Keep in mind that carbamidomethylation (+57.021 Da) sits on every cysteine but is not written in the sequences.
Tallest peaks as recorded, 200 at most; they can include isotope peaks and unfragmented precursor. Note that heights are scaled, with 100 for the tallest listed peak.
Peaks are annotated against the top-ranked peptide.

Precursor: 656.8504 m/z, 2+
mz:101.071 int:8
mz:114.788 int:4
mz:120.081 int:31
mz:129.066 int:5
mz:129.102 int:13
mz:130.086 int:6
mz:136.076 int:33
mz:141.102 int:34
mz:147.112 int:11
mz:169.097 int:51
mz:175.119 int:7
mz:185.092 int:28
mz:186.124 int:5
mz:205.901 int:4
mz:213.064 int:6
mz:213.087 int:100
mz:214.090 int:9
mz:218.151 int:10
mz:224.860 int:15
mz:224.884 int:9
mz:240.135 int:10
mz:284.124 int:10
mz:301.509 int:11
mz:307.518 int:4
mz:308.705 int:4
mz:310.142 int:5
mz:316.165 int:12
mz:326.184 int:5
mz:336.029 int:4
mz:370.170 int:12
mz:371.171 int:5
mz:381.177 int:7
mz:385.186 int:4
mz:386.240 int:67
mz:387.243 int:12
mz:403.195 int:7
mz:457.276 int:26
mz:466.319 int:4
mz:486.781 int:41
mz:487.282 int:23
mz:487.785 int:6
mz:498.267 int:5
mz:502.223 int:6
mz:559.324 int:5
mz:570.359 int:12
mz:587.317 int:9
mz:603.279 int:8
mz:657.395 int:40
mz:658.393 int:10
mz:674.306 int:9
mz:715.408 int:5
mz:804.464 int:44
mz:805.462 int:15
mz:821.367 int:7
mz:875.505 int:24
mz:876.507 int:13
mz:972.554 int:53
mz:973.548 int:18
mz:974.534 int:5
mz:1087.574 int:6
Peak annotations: 101.07 (a2), 120.08 (imm(F)), 129.07 (b2), 129.10 (y1-H2O), 130.09 (y1-NH3), 141.10 (internal AP-CO), 147.11 (y1), 169.10 (internal AP), 185.09 (internal PD-CO), 213.09 (internal PD), 214.09 (internal PD isotope), 218.15 (y2), 240.14 (internal APA), 284.12 (internal APD), 310.14 (internal PDP), 316.17 (internal PAF), 381.18 (internal APDP), 386.24 (y4), 387.24 (y4 isotope), 403.20 (internal PAFS), 457.28 (y5), 486.78 (y10++), 487.28 (y10++ isotope), 487.79 (y10++ 2nd isotope), 570.36 (y6), 587.32 (internal PAFSLA), 804.46 (y8), 805.46 (y8 isotope), 875.51 (y9), 876.51 (y9 isotope), 972.55 (y10), 973.55 (y10 isotope), 1087.57 (y11)
Peptide call: GAPDPAFSLAPAAK 99%
Bond coverage: 10 of 13; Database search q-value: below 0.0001; Measured neutral mass: 1311.686 Da; Residues the ladder does not order: G1-A2, F7-S8, P11-A12

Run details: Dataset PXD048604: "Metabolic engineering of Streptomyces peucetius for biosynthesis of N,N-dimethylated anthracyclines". Sample origin: Streptomyces peucetius subsp. caesius. The industrial Streptomyces peucetius strain G001 was engineered with aclarubicin and rhodomycin pathway genes and a dnrS deletion to produce N,N-dimethylated anthracyclines. Label-free quantitative proteomics of the engineered strain MAG304, grown in E1 medium and harvested after 2, 3 or 4 days, was used to check whether the P450 DoxA is abundant enough. Enzyme: trypsin. Spectra were acquired by HCD fragmentation; the instrument was Q Exactive HF.